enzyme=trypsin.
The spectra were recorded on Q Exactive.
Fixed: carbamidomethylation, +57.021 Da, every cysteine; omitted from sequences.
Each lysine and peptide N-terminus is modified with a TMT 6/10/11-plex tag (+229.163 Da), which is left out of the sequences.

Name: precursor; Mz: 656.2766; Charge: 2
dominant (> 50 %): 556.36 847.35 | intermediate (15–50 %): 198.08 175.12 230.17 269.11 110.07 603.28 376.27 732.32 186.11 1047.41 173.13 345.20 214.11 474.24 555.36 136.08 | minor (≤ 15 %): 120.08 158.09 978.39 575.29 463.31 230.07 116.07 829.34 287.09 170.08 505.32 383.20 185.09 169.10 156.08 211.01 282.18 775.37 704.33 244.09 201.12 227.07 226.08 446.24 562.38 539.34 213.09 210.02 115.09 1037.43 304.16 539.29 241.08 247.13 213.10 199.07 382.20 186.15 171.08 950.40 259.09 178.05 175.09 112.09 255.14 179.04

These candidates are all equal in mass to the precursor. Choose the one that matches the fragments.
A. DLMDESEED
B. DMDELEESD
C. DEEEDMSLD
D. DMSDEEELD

Candidate C: DEEEDMSLD. The number of matched b and y ions is 1 for A, 1 for B, 7 for C and 2 for D.

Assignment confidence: 99%
Assignments: {"y2": 247.13, "b1": 345.20, "b2": 474.24, "b3": 603.28, "b4": 732.32, "b5": 847.35, "b6": 978.39, "b5-H2O": 829.34, "b7-H2O": 1047.41, "a2": 446.24, "a3": 575.29, "a4": 704.33, "a6": 950.40, "tag ion": 230.17}